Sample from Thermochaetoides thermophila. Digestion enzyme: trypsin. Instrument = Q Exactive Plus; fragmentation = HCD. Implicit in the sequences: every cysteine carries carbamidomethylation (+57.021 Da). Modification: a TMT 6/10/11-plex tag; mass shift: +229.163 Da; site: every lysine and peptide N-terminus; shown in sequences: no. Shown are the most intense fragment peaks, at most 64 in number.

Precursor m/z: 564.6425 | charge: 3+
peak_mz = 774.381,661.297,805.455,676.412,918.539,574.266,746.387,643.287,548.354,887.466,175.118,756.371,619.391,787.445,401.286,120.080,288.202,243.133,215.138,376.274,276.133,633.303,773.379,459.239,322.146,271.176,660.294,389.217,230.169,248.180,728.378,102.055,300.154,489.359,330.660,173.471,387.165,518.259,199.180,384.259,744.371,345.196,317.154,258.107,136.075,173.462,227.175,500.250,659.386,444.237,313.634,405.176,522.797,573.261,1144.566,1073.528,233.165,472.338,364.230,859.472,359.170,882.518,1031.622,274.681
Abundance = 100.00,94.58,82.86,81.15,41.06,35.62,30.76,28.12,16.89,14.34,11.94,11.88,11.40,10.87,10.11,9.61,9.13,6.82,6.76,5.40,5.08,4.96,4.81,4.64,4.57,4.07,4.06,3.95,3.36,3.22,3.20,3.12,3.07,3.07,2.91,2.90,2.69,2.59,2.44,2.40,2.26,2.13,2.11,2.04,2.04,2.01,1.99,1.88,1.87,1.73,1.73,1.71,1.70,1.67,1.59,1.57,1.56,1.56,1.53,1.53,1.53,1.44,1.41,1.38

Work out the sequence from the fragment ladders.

Precursor at m/z 564.6425 and 3+, hence neutral mass 1690.906 Da.

Stepping through the y ions from the C-terminus, beginning from water plus a proton (19.018):
y1 175.118: +156.100 = R
y2 288.202: +113.084 = L/I
y3 401.286: +113.084 = L/I
y4 548.354: +147.068 = F
y5 619.391: +71.037 = A
y6 676.412: +57.021 = G
y7 805.455: +129.043 = E
y8 918.539: +113.084 = L/I
y9 1031.622: +113.083 = L/I
End of the y ladder to MH+: 660.29 = a gap, not read here

b series read N-terminus first; origin at a proton (1.007):
b1 345.196: +344.189 = maybe D, after taking off the terminal +229.16
b2 459.239: +114.043 = N
b3 574.266: +115.027 = D
b4 661.297: +87.031 = S
b5 774.381: +113.084 = L/I
b6 887.466: +113.085 = L/I
b ion 1073.528: +186.062 = a mass that would fit W, or A + D, or E + G
b ion 1144.566: +71.038 = A

Reading, N- to C-terminus: <gap 344.189>NDSLLEGAFLLR (unresolved stretches are given as masses). Mass does not tell L from I, so L stands for either.

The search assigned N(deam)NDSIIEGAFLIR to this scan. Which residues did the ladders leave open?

344.189: (tmt)-N(deam), 344.190 by calculation
The whole peptide comes to 1690.909 Da, against 1690.906 measured.

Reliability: strong, 95%
Ions assigned: {"y1+": 175.118, "y2+": 288.202, "y3+": 401.286, "y4+": 548.354, "y4++": 274.681, "y5+": 619.391, "y6+": 676.412, "y7+": 805.455, "y8+": 918.539, "y9+": 1031.622, "b1+": 345.196, "b2+": 459.239, "b3+": 574.266, "b4+": 661.297, "b5+": 774.381, "b6+": 887.466, "b8+": 1073.528, "b9+": 1144.566, "y2-NH3+": 271.176, "y3-NH3+": 384.259, "y6-NH3+": 659.386, "y7-H2O+": 787.445, "b4-H2O+": 643.287, "b5-H2O+": 756.371, "a4+": 633.303, "a5+": 746.387, "a6+": 859.472, "int. II-CO": 199.180, "int. IE-CO": 215.138, "int. II": 227.175, "int. IE": 243.133, "int. EGA": 258.107, "int. GAF": 276.133, "int. IEG": 300.154, "int. GAFL": 389.217, "int. EGAF": 405.176, "imm(E)": 102.055, "imm(F)": 120.080, "whole tag": 230.169}